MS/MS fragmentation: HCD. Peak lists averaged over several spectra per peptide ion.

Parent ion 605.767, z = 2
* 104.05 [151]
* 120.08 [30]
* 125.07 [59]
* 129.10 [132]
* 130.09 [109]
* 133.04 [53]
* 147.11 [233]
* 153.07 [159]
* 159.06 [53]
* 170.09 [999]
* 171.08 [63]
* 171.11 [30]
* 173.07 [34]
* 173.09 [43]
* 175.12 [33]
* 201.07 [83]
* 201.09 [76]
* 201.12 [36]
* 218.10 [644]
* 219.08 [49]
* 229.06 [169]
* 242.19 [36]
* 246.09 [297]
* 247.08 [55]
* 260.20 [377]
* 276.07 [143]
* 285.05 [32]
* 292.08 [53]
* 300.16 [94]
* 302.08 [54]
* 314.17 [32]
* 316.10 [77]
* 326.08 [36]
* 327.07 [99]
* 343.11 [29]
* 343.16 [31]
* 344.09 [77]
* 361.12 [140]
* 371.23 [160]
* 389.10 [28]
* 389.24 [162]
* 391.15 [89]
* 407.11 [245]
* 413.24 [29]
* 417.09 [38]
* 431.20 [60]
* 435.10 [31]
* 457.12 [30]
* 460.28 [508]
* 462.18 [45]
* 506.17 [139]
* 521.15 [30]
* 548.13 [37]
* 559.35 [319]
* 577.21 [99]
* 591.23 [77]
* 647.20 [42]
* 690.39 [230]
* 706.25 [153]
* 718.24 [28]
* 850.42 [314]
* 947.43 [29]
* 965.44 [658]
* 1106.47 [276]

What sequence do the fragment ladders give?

The precursor appears at m/z 605.767 with charge 2+; its neutral mass is 1209.519 Da.

The y series is read from the C-terminus and starts from water plus a proton (19.018):
y1 147.11: +128.09 = K
y2 260.20: +113.09 = L/I
y3 389.24: +129.04 = E
y4 460.28: +71.04 = A
y5 559.35: +99.07 = V
y6 690.39: +131.04 = M
y 850.42: +160.03 = a gap that could be C + G
y 965.44: +115.02 = D
Final y -> MH+: 245.09 = a gap that could be M + N

The b ions, taken from the N-terminus, build up from a proton (1.007):
b2 246.09: +245.08 = a gap that could be M + N
b3 361.12: +115.03 = D
b 521.15: +160.03 = a gap that could be C + G

Sequence with mass gaps: <gap 245.08>D<gap 160.03>MVAELK. Leu and Ile weigh the same, so both are written L.

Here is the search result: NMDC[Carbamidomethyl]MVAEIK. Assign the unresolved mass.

NM weighs 245.083, for the gap of 245.08.
C[Carbamidomethyl] weighs 160.031, for the gap of 160.03.
Its calculated mass is 1209.519 Da, and the precursor gives 1209.519.

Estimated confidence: very high
Matched peaks: M immonium at 104.05; y1-18 at 129.10; y1-17 at 130.09; C(cam) immonium at 133.04; y1 at 147.11; int VA at 171.11; int AE-28 at 173.09; int AE at 201.09; a2 at 218.10; int MD-28 at 219.08; b2-17 at 229.06; y2-18 at 242.19; b2 at 246.09; int MD at 247.08; y2 at 260.20; int DC[Carbamidomethyl] at 276.07; int C[Carbamidomethyl]M at 292.08; int VAE at 300.16; int AEI at 314.17; b3-18 at 343.11; b3-17 at 344.09; b3 at 361.12; y3-18 at 371.23; y3 at 389.24; int C[Carbamidomethyl]MV at 391.15; int MDC[Carbamidomethyl] at 407.11; int VAEI at 413.24; int MVAE at 431.20; y4 at 460.28; int C[Carbamidomethyl]MVA at 462.18; int DC[Carbamidomethyl]MV at 506.17; b4 at 521.15; y5 at 559.35; y6 at 690.39; y7 at 850.42; y8-18 at 947.43; y8 at 965.44